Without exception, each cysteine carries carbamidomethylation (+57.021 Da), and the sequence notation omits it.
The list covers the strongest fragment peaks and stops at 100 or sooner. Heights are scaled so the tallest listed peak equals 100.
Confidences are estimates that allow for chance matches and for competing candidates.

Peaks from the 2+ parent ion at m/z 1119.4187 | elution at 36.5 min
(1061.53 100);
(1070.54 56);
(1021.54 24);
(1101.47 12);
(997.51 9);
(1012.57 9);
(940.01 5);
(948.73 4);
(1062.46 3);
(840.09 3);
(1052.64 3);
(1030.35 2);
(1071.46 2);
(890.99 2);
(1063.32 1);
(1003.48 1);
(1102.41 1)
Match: EDDAES(+79.97)GGRRS(+79.97)EAEEGEVR
Confidence: weak, 60%
Precursor neutral mass: 2236.823 Da
Assigned peaks: 1070.54 is precursor-H3PO4(2+); 997.51 is y17(2+) or b9; 940.01 is y16(2+); 840.09 is y14(2+)

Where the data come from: Sample: Mus musculus. Recorded for this sample: material: hippocampus; time: 9 months of age; extract: TiO2-enriched phosphopeptides. Proteins were proteolysed with trypsin. Data were collected with CID fragmentation on LTQ Orbitrap Elite. Low-resolution MS/MS; allow 0.5 m/z on fragment masses.